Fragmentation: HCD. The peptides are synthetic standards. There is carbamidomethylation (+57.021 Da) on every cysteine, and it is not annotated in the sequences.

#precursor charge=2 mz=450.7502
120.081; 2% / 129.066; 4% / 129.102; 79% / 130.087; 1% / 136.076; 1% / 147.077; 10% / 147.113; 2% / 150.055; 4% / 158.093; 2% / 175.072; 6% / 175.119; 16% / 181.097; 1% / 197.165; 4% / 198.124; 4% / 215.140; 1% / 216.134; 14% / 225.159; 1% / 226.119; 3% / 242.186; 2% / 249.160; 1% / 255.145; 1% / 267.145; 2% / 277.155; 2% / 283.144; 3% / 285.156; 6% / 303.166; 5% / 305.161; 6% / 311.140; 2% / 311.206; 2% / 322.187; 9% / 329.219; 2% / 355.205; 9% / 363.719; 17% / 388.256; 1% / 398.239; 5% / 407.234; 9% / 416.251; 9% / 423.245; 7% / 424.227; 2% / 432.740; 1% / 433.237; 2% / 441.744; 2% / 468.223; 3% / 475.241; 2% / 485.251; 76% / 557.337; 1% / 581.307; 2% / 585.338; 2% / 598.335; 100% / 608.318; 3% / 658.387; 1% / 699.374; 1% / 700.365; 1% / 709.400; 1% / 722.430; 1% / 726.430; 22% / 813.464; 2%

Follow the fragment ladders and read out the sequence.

The precursor ion (m/z 450.7502, charge 2+) has a neutral mass of 899.486 Da.

Take water plus a proton (19.018) as the start and read the y series from the C-terminus:
y1 175.119: +156.101 = R
y2 322.187: +147.068 = F
y3 485.251: +163.064 = Y
y4 598.335: +113.084 = L/I
y5 726.430: +128.095 = K
y6 813.464: +87.034 = S
Interval from the last y ion to the full peptide (MH+): 87.03 = S

In the b series, reading runs from the N-terminus and begins at a proton (1.007):
b2 175.072: +174.065 = maybe S + S
b3 303.166: +128.094 = K
b4 416.251: +113.085 = L/I
Subtract the last b ion from the whole peptide (MH+, less water): 466.23 = a gap that this step does not resolve

Matched peptide: SSKIYFR. Calculated mass: 899.487 Da. Note that the steps do not separate L from I.

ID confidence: confident, 99%
Peak labels: [(598.335, "y4"), (485.251, "y3"), (726.430, "y5"), (363.719, "y5^2"), (175.119, "y1"), (216.134, "internal SK"), (147.077, "a2"), (416.251, "b4"), (355.205, "y5-NH3^2"), (407.234, "y6^2"), (322.187, "y2"), (175.072, "b2"), (305.161, "y2-NH3"), (285.156, "b3-H2O"), (398.239, "b4-H2O"), (303.166, "b3"), (198.124, "internal SK-H2O"), (468.223, "y3-NH3"), (283.144, "internal YF-CO"), (158.093, "y1-NH3"), (813.464, "y6"), (277.155, "internal IY"), (441.744, "precursor-H2O^2"), (329.219, "internal SKI"), (120.081, "F immonium"), (311.140, "internal YF"), (424.227, "internal IYF"), (581.307, "y4-NH3"), (242.186, "internal KI"), (311.206, "internal SKI-H2O"), (388.256, "a4"), (249.160, "internal IY-CO"), (709.400, "y5-NH3"), (136.076, "Y immonium")]